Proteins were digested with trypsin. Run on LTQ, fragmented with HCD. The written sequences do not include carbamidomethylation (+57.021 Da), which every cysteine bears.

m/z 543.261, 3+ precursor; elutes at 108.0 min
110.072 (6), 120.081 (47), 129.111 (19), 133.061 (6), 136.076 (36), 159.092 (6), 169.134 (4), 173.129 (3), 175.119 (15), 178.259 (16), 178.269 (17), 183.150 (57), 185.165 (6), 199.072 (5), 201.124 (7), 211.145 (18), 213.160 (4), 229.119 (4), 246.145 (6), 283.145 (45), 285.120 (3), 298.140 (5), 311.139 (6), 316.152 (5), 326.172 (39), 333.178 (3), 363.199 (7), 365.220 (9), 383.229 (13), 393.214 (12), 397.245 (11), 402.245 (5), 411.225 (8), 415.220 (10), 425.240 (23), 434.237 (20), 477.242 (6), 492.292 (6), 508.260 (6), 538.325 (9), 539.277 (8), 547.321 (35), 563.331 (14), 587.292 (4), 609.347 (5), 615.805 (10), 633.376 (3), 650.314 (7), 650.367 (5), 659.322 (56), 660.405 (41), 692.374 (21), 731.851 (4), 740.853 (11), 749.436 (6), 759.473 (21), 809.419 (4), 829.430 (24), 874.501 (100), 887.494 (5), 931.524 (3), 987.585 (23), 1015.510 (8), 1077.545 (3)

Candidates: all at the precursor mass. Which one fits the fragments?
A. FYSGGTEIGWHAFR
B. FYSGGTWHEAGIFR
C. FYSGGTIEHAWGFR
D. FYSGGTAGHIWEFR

The answer is B. The b and y ions that match come to 8 for A, 13 for B, 9 for C and 8 for D.

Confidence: 99%
What each peak is: 110.072 is Imm-H | 120.081 is Imm-F | 136.076 is Imm-Y | 159.092 is Imm-W | 175.119 is y1 | 283.145 is a2 | 311.139 is b2 | 415.220 is y7++ | 492.292 is y4 | 508.260 is y8++ | 563.331 is y5 | 587.292 is y10++ | 615.805 is y11++ | 650.314 is y12-H2O++ | 659.322 is y12++ | 692.374 is y6 | 731.851 is y13-H2O++ | 740.853 is y13++ | 829.430 is y7 | 1015.510 is y8